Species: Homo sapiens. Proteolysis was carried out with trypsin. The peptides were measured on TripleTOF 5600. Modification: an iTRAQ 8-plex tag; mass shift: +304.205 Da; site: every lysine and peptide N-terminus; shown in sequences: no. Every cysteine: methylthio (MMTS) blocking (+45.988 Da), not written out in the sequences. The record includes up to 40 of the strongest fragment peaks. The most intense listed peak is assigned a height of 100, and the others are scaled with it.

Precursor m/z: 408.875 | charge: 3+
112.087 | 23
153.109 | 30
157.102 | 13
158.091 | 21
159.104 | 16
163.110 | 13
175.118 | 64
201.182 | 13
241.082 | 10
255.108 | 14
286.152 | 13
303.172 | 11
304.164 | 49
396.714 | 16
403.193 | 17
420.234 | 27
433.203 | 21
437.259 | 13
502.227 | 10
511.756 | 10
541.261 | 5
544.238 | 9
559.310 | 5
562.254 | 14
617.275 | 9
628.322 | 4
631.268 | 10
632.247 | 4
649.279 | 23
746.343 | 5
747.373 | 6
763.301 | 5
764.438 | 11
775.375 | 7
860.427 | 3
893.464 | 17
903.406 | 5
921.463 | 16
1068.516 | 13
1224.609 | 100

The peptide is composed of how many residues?
The peptide has 7 residues.

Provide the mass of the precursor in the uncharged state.
The m/z less the proton mass (1.00728), all multiplied by 3, is 1223.603 Da.

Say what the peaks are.
y1 +R (175.118); y2 +E (304.164); y3 +E (433.203); y4 +E (562.254); y5 +S (649.279); y6++ +R (403.193); b1 +D (420.234); b4++ +RSE (396.714); b5 +E (921.463); y1-NH3 (158.091); y2-H2O (286.152); y4-H2O (544.238); y5-H2O (631.268); y5-NH3 (632.247); b2-NH3 (559.310); b4-NH3 (775.375); a5 (893.464); precursor (1224.609); int. RSEE (502.227); immonium R-NH3 (112.087)

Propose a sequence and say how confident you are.
#1 DRSEEER (firm)

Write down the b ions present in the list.
b1, b4 and b5.

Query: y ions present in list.
y1, y2, y3, y4, y5 and y6.